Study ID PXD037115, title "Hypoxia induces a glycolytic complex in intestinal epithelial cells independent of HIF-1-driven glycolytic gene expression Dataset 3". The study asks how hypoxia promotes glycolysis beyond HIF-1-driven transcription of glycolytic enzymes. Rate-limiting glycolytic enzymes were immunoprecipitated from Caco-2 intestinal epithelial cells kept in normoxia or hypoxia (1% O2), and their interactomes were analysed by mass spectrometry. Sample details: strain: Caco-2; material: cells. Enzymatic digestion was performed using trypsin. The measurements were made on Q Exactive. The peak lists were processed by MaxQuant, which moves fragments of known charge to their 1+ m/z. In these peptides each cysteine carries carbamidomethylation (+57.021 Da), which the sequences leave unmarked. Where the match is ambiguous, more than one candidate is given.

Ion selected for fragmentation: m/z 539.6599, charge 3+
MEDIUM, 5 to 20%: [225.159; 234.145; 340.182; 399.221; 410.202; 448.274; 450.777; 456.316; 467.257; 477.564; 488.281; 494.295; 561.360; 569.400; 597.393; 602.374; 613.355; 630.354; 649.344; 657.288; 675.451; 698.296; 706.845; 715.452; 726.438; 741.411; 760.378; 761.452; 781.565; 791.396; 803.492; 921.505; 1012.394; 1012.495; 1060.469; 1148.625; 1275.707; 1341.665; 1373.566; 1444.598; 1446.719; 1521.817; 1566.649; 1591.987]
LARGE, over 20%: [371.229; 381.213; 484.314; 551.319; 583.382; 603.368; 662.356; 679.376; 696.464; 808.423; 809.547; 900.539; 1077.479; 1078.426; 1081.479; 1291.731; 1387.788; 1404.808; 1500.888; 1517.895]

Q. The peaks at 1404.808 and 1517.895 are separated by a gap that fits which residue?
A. The gap equals 113.087 and corresponds to leucine or isoleucine (L/I), which has a residue mass of 113.084.

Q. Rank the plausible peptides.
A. VLLKEILEQGLFSK
Posterior probability: 0.99

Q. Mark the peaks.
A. 234.145 (y2) | 371.229 (internal-LKE) | 381.213 (y3) | 484.314 (internal-LLKE) | 494.295 (y4) | 551.319 (y5) | 583.382 (b5) | 662.356 (y6-NH3) | 679.376 (y6) | 696.464 (b6) | 791.396 (y7-NH3) | 808.423 (y7) | 809.547 (b7) | 921.505 (y8) | 1291.731 (y11) | 1387.788 (y12-NH3) | 1404.808 (y12) | 1517.895 (y13)

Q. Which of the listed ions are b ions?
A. b5, b6 and b7.